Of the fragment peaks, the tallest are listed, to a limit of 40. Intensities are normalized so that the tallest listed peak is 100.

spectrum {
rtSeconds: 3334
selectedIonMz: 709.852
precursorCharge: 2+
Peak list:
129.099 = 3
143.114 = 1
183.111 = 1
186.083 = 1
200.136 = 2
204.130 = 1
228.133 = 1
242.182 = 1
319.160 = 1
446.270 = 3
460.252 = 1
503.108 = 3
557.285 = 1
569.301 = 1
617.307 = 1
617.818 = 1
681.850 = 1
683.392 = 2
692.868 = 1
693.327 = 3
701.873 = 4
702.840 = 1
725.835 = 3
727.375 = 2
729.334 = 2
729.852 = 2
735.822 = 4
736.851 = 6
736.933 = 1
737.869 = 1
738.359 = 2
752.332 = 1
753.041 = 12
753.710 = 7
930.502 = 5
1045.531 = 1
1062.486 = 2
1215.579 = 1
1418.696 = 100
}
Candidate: ANTSDFITHIDGK
Confidence: good, 90%
Other contenders: none found
Formula: C61H95N17O22
Calculated mass: 1417.6838 Da
Intensity explained: 58%
Bond coverage: 6 of 12
From protein: 2-oxoglutarate synthase subunit KorA (CPM_1378, A0A1N5VI61)
Protein positions: 415-427
Protein's organism: Cuniculiplasma divulgatum
What each peak is: {"204.130": "y2", "319.160": "y3", "569.301": "y5", "617.307": "y11(2+)", "930.502": "y8", "1045.531": "y9", "1418.696": "precursor"}

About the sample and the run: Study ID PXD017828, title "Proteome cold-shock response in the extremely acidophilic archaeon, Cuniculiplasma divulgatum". The biological material was derived from Cuniculiplasma divulgatum. Cells bead-beaten in ammonium bicarbonate with protease inhibitors; RapiGest denaturation, DTT/iodoacetamide, overnight trypsin digestion; glycophosphorylase B standard spiked; nanoACQUITY UPLC with SYNAPT G2-Si label-free quantification. Proteins were cut into peptides with trypsin.